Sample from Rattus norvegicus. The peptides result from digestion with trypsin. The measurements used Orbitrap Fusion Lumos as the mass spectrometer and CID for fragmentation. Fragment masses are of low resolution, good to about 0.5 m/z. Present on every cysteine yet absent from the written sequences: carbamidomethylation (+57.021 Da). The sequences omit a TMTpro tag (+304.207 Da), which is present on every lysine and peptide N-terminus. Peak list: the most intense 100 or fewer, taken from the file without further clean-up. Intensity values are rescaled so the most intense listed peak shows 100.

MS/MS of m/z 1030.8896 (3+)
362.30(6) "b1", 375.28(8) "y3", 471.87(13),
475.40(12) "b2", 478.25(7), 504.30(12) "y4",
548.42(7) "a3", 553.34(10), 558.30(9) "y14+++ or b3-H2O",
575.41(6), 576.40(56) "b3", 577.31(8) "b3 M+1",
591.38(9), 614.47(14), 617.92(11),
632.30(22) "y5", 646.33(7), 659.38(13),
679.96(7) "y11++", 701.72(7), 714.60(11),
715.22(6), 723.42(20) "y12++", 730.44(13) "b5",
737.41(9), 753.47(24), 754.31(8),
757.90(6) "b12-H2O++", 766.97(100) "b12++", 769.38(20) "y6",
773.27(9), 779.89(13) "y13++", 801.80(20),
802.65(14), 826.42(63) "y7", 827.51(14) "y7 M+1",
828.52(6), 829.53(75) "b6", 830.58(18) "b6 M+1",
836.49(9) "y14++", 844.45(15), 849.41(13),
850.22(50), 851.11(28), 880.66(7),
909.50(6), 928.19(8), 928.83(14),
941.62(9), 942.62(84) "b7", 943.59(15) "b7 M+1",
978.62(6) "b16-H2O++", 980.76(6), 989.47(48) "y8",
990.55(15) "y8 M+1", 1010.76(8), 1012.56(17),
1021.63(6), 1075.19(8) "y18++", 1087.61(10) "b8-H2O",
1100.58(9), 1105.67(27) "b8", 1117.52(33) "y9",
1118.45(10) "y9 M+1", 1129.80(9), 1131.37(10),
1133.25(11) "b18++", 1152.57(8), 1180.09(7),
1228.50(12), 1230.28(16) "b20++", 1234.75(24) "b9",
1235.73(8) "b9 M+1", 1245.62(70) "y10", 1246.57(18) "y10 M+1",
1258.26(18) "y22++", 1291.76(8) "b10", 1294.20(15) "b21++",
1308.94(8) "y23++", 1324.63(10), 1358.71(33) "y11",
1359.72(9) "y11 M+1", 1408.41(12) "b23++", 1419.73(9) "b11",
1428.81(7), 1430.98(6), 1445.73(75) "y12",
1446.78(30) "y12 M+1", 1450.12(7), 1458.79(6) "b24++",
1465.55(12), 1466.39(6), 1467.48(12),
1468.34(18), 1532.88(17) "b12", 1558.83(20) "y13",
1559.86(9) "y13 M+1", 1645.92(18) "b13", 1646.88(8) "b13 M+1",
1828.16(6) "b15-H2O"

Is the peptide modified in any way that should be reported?
No, nothing to report.

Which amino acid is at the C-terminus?
It is arginine (R).

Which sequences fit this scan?
GLTPGVIYEGQLISIQQYGHQEVTR
Certainty: confident

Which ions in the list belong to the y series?
y3, y4, y5, y6, y7, y8, y9, y10, y11, y12, y13, y14, y18, y22 and y23.

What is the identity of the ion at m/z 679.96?
The ion y11++ accounts for m/z 679.96: the last 11 residues (IQQYGHQEVTR), charge 2+.

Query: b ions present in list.
b1, b2, b3, b5, b6, b7, b8, b9, b10, b11, b12, b13, b18, b20, b21, b23 and b24.

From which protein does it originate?
Fibronectin (Fn1, P04937), residues 670 to 694; it is shared, with other genes numbering 1.